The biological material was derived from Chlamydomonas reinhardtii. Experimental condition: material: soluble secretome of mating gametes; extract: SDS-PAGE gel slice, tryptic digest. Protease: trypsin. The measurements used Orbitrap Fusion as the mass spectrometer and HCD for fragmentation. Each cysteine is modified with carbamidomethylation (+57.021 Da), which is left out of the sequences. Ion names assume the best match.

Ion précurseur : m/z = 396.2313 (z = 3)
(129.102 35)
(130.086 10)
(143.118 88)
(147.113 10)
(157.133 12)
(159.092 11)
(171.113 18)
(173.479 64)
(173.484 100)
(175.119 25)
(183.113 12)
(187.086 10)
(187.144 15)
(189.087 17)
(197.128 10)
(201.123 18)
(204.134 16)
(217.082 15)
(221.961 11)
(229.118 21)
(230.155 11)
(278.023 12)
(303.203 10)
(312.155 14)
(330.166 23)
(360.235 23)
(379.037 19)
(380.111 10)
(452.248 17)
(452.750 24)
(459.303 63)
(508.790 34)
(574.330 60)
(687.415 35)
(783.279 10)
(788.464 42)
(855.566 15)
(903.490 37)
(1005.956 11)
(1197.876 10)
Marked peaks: 175.119 [y1] | 360.235 [y3] | 459.303 [y4] | 230.155 [y4++] | 574.330 [y5] | 687.415 [y6] | 788.464 [y7] | 903.490 [y8] | 452.248 [y8++] | 508.790 [y9++] | 171.113 [b2] | 143.118 [a2] | 189.087 [internal DT-CO] | 201.123 [internal ID-CO] | 217.082 [internal DT] | 229.118 [internal ID] | 312.155 [internal IDT-H2O] | 330.166 [internal IDT]
Top hit: AVIDTLDVGKR 99%
Modified residues: none
From protein: NADP-dependent oxidoreductase domain-containing protein (CHLRE_10g432900v5, A0A2K3D9Z5)
Measured neutral mass: 1185.672 Da
Order not fixed by the main ion series: A1-V2, G9-K10